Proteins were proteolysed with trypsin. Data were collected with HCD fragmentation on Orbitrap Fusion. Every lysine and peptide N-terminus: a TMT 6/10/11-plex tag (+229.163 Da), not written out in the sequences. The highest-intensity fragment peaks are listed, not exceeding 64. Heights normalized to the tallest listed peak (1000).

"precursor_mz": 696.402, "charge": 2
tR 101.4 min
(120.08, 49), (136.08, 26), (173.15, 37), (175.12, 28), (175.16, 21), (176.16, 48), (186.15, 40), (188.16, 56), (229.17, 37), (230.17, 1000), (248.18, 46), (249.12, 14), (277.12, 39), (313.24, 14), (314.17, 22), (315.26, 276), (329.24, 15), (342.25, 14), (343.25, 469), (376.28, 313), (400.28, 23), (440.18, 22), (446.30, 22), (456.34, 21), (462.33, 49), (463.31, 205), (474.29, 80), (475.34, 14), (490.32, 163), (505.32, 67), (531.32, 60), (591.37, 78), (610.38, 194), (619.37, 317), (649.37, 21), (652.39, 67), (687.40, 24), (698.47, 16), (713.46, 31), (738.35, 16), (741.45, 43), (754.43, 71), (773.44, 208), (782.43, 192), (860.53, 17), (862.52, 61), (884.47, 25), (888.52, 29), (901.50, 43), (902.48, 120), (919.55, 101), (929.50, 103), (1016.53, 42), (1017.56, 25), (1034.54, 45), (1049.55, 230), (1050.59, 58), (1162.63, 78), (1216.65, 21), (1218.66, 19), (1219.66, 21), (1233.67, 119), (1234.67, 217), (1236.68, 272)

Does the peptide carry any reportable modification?
No modification to report.

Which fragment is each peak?
230.17 (intact tag); 343.25 (b1); 619.37 (b3); 376.28 (y1); 315.26 (a1); 1049.55 (y6); 773.44 (y4); 463.31 (y2); 610.38 (y3); 782.43 (b4); 490.32 (b2); 902.48 (y5); 929.50 (b5); 591.37 (a3); 754.43 (a4); 120.08 (immonium F); 462.33 (a2); 901.50 (a5); 1016.53 (b6); 277.12 (int FE); 136.08 (immonium Y); 884.47 (y5-H2O); 687.40 (precursor-H2O^2); 440.18 (int FEY); 249.12 (int FE-CO)

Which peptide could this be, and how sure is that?
LFEYFSK (confidence 0.99)
Apparently also in the isolation window: LMGPLFEK, 2+, precursor 696.92. Ions: 474.29 (b2); 505.32 (y2); 531.32 (b3); 652.39 (y3); 741.45 (b5); 862.52 (y5); 888.52 (b6); 919.55 (y6); 1017.56 (b7); 1050.59 (y7)